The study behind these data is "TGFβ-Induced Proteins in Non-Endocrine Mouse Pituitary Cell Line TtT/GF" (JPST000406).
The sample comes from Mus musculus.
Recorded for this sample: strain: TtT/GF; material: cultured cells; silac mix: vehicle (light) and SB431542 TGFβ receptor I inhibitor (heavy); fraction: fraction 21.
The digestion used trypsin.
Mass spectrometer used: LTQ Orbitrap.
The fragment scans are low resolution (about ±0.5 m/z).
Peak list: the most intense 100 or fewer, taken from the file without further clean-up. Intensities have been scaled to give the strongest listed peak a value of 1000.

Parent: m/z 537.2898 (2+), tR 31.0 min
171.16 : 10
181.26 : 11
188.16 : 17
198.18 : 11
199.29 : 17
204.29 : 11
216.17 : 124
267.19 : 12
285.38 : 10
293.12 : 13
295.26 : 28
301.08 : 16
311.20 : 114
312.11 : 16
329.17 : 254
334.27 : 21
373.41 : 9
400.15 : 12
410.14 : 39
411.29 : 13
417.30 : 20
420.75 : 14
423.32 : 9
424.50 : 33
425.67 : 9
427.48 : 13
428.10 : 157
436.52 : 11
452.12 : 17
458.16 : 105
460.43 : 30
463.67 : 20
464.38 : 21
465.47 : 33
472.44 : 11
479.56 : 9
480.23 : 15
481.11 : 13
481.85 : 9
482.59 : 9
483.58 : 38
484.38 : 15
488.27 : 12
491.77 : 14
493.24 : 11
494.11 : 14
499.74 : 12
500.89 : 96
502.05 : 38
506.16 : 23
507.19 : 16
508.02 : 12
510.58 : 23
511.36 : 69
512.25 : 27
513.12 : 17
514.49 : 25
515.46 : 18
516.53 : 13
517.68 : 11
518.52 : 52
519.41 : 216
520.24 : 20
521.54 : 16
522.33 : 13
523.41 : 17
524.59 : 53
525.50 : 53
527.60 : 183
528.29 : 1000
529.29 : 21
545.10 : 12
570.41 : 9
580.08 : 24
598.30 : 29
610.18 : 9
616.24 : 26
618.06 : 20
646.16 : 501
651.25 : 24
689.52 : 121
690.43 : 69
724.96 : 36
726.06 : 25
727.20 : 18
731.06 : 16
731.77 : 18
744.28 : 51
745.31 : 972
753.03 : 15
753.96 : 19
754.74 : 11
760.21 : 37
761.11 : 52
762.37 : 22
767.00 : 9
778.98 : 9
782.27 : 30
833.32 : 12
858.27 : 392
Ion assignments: 216.17 -> b2; 295.26 -> y2; 311.20 -> b3-H2O; 329.17 -> b3; 410.14 -> b4-H2O; 411.29 -> b4-H2O isotope; 428.10 -> b4; 458.16 -> y3; 528.29 -> precursor-H2O²⁺; 598.30 -> b6-H2O; 616.24 -> b6; 646.16 -> y5; 745.31 -> y6; 762.37 -> b7-NH3; 858.27 -> y7
Candidate: NTIVTSYNR(+6.02) (0.99)
Formula: C39[13C]6H74N14O16
Error: +3.9 ppm
Explained intensity: 62%
Backbone bonds with an ion: 5 of 8
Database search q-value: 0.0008
Species: Mus musculus
Order taken from the database: N1-T2, T5-S6, N8-R9